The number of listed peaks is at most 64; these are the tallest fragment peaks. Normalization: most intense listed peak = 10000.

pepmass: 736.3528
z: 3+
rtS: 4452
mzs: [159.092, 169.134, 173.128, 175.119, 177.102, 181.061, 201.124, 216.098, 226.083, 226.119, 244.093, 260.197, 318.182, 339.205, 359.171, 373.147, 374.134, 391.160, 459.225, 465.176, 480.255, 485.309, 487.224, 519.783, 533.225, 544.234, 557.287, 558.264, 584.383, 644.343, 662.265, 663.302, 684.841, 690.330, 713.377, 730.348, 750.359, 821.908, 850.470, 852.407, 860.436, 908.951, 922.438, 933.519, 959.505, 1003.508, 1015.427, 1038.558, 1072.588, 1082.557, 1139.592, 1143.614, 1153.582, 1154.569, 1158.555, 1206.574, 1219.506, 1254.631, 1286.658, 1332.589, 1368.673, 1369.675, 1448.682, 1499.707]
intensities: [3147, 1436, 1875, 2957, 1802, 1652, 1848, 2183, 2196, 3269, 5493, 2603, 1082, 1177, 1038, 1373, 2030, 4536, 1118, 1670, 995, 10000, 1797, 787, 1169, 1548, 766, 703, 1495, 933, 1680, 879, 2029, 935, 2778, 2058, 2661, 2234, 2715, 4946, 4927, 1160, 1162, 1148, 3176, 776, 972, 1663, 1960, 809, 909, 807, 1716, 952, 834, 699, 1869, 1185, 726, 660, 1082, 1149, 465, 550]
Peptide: QDFLGFMNTDSTHEVPQLK (confidence 0.99)
Modifications: none; Elemental formula: C97H147N25O32S; Error: +0.0 ppm; Share of listed intensity explained: 52%; Protein match: MAX gene-associated protein (Mga, A2AWL7); Protein positions: 330-348; Order not fixed by the main ion series: Q1-D2, G5-F6, S11-T12, H13-V15, P16-Q17, L18-K19
What each peak is: 260.197 = y(2) +LK, 485.309 = y(4) +PQ, 850.470 = y(7) +HEV, 1038.558 = y(9) +ST, 519.783 = y(9) 2+, 1153.582 = y(10) +D, 1254.631 = y(11) +T, 1368.673 = y(12) +N, 684.841 = y(12) 2+, 1499.707 = y(13) +M, 750.359 = y(13) 2+, 852.407 = y(15) 2+ +GF, 908.951 = y(16) 2+ +L, 244.093 = b(2) +QD, 391.160 = b(3) +F, 933.519 = y(8)-H2O, 226.083 = b(2)-H2O, 373.147 = b(3)-H2O, 374.134 = b(3)-NH3, 690.330 = b(6)-H2O, 216.098 = a(2), 730.348 = precursor-H2O 3+, 226.119 = PQ internal, 318.182 = FLG internal, 339.205 = PQL internal, 1369.675 = y(12) 13C
Likely co-fragmented peptide: TQHLQELFSKVPFNQALVFSNLHSR, charge 4, m/z 735.89; its peaks: 175.119 = y(1), 480.255 = b(4), 860.436 = y(7), 959.505 = y(8), 1072.588 = y(9)

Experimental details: The sample derives from Mus musculus. Protease: trypsin. MS/MS on Q Exactive HF-X, fragmentation by HCD.